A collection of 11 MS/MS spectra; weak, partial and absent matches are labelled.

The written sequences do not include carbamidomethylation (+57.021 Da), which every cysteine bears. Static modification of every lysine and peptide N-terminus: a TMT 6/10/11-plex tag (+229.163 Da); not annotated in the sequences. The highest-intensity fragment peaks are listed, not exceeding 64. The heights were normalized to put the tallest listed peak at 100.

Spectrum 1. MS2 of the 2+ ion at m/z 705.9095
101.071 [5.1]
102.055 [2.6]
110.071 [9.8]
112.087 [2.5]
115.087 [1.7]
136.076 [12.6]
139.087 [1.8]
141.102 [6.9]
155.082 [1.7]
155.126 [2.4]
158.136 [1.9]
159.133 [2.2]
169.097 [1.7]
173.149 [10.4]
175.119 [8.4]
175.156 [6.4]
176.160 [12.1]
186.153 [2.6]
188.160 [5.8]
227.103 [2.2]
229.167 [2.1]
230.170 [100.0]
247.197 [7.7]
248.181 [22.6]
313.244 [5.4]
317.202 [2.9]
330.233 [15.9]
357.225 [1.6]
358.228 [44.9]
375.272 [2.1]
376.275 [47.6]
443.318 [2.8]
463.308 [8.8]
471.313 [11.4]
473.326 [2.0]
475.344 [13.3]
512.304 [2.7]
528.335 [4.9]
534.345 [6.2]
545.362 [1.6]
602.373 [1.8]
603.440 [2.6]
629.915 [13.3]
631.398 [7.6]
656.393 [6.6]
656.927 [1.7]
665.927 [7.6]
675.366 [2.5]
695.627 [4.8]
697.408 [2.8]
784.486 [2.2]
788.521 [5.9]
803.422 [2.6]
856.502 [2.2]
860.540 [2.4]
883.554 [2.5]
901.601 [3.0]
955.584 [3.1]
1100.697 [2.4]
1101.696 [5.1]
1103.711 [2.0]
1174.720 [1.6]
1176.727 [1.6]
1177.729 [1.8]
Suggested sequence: QLRQT(ph)VK
Assignment confidence: 0.90
Identified fragments:
- 376.275: y1
- 475.344: y2
- 358.228: b1
- 471.313: b2
- 330.233: a1
- 443.318: a2
- 656.927: precursor-H3PO4^2+
- 697.408: precursor-NH3^2+
- 101.071: imm. Q
- 112.087: imm. R-NH3
- 230.170: intact tag

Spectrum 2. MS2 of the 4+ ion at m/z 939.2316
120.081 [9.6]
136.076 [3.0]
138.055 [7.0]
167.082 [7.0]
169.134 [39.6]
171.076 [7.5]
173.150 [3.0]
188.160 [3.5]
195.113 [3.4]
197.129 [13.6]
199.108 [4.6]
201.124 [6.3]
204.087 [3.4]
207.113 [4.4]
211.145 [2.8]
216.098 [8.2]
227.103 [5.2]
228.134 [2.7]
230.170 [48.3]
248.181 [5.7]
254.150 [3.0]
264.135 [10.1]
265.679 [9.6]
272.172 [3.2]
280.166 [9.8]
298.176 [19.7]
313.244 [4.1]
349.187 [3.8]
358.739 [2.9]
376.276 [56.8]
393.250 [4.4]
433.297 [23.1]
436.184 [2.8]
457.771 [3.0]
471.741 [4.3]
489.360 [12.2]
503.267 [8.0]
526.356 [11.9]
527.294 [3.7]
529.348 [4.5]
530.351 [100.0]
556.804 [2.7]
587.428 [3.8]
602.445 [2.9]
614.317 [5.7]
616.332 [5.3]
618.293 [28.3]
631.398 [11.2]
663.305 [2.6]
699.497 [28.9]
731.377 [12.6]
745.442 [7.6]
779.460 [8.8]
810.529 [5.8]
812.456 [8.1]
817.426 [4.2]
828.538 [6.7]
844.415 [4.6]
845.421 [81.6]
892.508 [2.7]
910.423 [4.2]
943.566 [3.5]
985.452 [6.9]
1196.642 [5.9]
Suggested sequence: no peptide assigned

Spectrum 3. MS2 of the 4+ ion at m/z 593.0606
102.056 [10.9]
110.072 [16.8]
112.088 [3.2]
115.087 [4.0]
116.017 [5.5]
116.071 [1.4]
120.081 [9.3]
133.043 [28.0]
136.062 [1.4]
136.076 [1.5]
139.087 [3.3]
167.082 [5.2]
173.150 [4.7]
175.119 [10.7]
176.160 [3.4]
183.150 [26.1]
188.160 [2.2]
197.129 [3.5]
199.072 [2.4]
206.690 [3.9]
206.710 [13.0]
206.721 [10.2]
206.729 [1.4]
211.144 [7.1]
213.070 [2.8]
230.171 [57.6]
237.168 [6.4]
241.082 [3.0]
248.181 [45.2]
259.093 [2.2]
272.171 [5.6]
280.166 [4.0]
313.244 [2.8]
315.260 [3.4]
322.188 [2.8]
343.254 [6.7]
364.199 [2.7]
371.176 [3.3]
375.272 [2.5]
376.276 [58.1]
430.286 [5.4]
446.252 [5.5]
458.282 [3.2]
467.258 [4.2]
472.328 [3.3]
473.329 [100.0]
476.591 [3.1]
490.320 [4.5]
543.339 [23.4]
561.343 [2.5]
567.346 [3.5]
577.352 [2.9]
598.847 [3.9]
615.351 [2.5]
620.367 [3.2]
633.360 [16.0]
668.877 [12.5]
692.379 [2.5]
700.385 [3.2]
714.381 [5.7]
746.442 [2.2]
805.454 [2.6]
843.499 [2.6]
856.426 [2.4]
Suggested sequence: unknown

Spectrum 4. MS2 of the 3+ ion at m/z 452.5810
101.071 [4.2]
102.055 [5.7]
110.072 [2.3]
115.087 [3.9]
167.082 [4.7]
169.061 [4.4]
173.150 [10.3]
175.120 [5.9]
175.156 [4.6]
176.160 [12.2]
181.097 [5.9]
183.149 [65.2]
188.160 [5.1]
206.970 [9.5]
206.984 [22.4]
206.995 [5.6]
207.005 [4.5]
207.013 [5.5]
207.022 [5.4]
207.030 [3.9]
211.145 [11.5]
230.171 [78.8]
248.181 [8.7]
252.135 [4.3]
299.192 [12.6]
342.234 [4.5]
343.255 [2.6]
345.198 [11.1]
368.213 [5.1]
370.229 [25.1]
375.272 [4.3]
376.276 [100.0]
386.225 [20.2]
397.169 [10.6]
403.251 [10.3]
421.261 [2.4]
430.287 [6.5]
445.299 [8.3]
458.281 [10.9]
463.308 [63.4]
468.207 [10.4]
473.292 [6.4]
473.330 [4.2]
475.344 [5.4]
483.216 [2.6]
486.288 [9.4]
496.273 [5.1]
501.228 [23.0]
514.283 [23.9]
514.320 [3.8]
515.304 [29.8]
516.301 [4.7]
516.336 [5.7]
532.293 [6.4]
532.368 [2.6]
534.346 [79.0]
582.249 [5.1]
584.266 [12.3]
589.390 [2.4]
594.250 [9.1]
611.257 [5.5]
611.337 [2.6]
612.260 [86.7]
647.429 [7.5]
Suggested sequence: S(ph)SQPLASK
Assignment confidence: 0.95
Identified fragments:
- 376.276: y1
- 463.308: y2
- 534.346: y3
- 647.429: y4
- 397.169: b1
- 612.260: b3
- 445.299: y2-H2O
- 516.336: y3-H2O
- 386.225: b2-H3PO4
- 514.283: b3-H3PO4
- 594.250: b3-H2O
- 611.337: b4-H3PO4
- 584.266: a3
- 183.149: internal-PL-CO
- 211.145: internal-PL
- 101.071: imm. Q
- 230.171: intact tag

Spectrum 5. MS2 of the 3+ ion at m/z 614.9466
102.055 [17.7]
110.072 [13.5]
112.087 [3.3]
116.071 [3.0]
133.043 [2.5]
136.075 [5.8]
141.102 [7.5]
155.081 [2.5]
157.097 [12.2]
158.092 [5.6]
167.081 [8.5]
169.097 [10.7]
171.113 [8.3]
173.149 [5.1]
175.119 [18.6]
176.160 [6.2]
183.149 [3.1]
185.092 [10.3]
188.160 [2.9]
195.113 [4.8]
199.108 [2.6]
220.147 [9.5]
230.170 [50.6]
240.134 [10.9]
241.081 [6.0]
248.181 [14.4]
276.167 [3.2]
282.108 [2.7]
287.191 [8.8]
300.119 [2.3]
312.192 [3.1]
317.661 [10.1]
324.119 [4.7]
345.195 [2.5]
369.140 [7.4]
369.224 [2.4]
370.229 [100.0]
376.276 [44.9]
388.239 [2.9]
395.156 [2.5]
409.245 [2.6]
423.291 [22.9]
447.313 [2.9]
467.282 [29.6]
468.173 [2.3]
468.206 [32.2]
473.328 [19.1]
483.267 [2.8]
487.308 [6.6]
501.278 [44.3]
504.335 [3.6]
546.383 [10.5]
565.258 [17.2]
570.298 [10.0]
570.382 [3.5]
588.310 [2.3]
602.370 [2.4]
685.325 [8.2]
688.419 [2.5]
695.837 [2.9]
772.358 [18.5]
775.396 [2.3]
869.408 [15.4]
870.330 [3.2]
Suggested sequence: GT(ph)PPLTPSDS(ph)PQTR
Assignment confidence: 0.90
Other contenders: GT(ph)PPLTPS(ph)DSPQTR (0.05)
The site of the modification is ambiguous.
Identified fragments (top candidate):
- 175.119: y1
- 276.167: y2
- 501.278: y4
- 870.330: y7
- 287.191: b1
- 468.206: b2
- 565.258: b3
- 775.396: b5
- 158.092: y1-NH3
- 483.267: y4-H2O
- 570.298: y5-H3PO4
- 685.325: y6-H3PO4
- 772.358: y7-H3PO4
- 869.408: y8-H3PO4
- 370.229: b2-H3PO4
- 467.282: b3-H3PO4
- 157.097: internal-PS-CO
- 167.081: internal-PS-H2O
- 171.113: internal-TP-CO
- 185.092: internal-PS
- 195.113: internal-PP
- 199.108: internal-TP
- 282.108: internal-PSD-H2O
- 300.119: internal-PSD
- 312.192: internal-PLT
- 409.245: internal-PPLT
- 112.087: imm. R-NH3
- 230.170: intact tag

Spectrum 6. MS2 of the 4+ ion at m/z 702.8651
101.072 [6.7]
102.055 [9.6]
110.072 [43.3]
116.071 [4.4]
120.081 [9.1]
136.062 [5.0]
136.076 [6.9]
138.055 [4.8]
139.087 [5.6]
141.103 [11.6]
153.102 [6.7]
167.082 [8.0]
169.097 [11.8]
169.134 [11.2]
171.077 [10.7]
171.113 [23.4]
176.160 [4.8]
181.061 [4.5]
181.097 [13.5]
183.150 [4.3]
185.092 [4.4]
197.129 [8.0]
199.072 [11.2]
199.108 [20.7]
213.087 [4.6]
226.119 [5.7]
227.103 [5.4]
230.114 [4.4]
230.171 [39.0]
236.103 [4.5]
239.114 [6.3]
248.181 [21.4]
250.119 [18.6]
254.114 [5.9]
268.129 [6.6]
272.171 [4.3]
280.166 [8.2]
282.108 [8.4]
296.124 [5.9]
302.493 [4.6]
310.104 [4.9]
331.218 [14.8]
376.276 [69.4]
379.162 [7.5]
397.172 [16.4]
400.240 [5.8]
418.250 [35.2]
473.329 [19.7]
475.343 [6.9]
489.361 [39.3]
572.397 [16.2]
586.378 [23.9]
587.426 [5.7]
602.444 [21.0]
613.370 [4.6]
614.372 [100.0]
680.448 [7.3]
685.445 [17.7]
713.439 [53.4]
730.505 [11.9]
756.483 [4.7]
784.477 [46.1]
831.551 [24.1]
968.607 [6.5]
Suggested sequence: unknown

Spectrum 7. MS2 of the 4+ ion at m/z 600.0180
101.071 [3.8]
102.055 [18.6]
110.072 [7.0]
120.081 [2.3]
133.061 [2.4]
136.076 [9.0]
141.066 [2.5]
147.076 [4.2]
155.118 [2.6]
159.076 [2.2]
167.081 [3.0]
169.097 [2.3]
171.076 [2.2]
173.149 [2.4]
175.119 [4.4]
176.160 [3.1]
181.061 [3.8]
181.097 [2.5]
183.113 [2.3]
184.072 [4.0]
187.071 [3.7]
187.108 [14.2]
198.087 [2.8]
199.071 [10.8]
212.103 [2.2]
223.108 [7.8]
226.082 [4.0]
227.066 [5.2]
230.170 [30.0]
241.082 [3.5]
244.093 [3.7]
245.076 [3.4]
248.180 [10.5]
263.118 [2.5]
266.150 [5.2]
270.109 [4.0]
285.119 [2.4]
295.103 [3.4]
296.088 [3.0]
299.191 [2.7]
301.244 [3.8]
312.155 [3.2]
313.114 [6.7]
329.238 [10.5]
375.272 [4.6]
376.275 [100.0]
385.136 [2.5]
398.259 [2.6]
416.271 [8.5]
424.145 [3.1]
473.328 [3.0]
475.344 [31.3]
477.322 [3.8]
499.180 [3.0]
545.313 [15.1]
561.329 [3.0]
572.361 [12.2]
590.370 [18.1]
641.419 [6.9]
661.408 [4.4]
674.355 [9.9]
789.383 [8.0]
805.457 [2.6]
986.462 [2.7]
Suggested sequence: no peptide assigned

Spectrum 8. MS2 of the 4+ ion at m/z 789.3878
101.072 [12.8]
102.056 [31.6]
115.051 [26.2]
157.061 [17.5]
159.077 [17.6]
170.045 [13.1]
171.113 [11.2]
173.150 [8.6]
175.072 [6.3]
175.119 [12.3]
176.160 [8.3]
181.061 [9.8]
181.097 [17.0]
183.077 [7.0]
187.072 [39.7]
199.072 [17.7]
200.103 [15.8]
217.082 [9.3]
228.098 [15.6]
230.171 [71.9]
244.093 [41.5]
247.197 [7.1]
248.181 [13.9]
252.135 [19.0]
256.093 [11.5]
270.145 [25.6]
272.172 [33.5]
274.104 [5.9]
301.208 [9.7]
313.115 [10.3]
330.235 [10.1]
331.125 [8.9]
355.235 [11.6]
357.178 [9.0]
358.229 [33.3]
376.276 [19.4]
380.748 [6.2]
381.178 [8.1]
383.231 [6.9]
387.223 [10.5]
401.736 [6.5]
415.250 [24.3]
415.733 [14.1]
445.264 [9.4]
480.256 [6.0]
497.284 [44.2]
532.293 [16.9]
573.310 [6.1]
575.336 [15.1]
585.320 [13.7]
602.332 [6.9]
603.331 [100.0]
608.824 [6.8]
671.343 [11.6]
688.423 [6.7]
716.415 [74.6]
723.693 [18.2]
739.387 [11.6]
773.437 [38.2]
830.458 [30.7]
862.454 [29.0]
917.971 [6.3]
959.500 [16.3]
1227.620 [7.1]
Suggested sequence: no peptide assigned

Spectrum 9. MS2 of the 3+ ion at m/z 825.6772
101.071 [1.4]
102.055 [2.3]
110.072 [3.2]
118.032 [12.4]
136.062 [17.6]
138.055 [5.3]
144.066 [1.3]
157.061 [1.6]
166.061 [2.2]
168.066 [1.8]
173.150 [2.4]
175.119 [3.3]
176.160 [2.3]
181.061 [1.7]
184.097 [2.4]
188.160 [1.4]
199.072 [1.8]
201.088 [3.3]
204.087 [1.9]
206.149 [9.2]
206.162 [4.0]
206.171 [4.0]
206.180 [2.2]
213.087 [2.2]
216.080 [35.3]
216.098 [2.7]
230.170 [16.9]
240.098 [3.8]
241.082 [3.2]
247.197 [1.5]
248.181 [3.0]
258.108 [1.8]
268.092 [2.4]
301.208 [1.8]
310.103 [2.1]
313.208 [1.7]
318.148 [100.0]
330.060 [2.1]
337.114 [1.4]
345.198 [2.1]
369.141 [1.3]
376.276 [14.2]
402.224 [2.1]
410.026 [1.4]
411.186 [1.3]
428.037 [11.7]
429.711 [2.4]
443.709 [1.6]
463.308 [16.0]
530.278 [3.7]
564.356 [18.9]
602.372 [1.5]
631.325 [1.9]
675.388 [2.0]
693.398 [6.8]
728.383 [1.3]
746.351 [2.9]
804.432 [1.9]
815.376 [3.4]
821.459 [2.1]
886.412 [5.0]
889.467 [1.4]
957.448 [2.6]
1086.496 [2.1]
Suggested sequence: DGQTDS(ph)AAEES(ph)SSQETSK
Assignment confidence: 0.45
Other contenders: DGQTDS(ph)AAEESS(ph)SQETSK (0.30); DGQTDS(ph)AAEESSS(ph)QETSK (0.25)
The site of the modification is ambiguous.
Identified fragments (top candidate):
- 376.276: y1
- 463.308: y2
- 564.356: y3
- 693.398: y4
- 821.459: y5
- 345.198: b1
- 530.278: b3
- 631.325: b4
- 746.351: b5
- 675.388: y4-H2O
- 804.432: y5-NH3
- 815.376: b6-H3PO4
- 886.412: b7-H3PO4
- 957.448: b8-H3PO4
- 1086.496: b9-H3PO4
- 101.071: imm. Q
- 102.055: imm. E
- 230.170: intact tag

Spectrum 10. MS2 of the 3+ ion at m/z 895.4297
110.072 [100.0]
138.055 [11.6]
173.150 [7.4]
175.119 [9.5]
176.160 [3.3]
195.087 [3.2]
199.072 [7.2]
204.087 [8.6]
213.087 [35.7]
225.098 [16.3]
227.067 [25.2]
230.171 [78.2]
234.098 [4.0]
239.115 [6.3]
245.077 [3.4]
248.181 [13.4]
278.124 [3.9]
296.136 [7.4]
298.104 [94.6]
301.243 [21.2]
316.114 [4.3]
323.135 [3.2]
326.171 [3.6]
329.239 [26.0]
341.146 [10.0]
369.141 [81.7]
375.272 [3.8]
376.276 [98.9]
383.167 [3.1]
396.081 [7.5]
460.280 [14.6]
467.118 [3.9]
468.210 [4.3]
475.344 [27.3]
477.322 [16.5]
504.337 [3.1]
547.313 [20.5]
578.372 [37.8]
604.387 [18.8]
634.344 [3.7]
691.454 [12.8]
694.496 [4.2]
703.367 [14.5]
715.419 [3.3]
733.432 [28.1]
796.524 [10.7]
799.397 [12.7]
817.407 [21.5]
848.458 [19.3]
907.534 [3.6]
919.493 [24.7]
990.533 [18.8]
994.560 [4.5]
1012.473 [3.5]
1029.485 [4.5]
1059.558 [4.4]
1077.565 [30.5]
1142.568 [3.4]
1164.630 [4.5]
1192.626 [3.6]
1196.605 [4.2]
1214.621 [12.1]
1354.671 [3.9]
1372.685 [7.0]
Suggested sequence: VMSSS(ph)NPDLAGTHSAADEEVK as its M+1 isotope
Assignment confidence: 0.95
Other contenders: VMSS(ph)SNPDLAGTHSAADEEVK as its M+1 isotope (0.05)
The site of the modification is ambiguous.
Identified fragments (top candidate):
- 376.276: y1
- 475.344: y2
- 604.387: y3
- 733.432: y4
- 848.458: y5
- 919.493: y6
- 990.533: y7
- 1077.565: y8
- 1214.621: y9
- 1372.685: y11
- 329.239: b1
- 460.280: b2
- 547.313: b3
- 634.344: b4
- 715.419: y4-H2O
- 1059.558: y8-H2O
- 1196.605: y9-H2O
- 1354.671: y11-H2O
- 703.367: b5-H3PO4
- 817.407: b6-H3PO4
- 1029.485: b8-H3PO4
- 1142.568: b9-H3PO4
- 301.243: a1
- 213.087: internal-PD
- 225.098: internal-HS
- 227.067: internal-DE-H2O
- 239.115: internal-TH
- 245.077: internal-DE
- 278.124: internal-GTH-H2O
- 296.136: internal-GTH
- 298.104: internal-ADE-H2O
- 316.114: internal-ADE
- 326.171: internal-PDL
- 383.167: internal-GTHS
- 110.072: imm. H
- 230.171: intact tag

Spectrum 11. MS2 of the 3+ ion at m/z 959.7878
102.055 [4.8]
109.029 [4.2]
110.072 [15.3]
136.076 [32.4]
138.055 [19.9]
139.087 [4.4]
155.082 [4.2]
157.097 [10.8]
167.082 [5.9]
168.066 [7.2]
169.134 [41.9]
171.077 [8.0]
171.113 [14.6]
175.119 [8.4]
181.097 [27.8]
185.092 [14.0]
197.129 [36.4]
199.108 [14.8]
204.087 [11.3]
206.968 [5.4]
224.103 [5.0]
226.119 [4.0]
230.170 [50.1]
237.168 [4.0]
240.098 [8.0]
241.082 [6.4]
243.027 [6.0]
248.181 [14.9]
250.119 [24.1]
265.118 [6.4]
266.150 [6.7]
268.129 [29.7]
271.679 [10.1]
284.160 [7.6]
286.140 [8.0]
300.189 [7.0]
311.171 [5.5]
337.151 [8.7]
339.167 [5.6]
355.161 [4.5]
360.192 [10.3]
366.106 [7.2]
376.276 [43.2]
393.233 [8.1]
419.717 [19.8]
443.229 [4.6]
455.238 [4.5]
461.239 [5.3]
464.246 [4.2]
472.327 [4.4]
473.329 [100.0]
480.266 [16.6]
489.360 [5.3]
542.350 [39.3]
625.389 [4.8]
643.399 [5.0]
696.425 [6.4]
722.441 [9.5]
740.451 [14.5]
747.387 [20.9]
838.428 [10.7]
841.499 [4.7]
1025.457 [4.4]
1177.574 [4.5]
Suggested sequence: unidentified

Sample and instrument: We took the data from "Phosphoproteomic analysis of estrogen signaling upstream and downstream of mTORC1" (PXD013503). Source organism: Homo sapiens. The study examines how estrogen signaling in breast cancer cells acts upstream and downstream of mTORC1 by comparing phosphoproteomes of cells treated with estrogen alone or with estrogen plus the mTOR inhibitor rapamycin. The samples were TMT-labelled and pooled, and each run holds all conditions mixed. Note that the instrument was Q Exactive.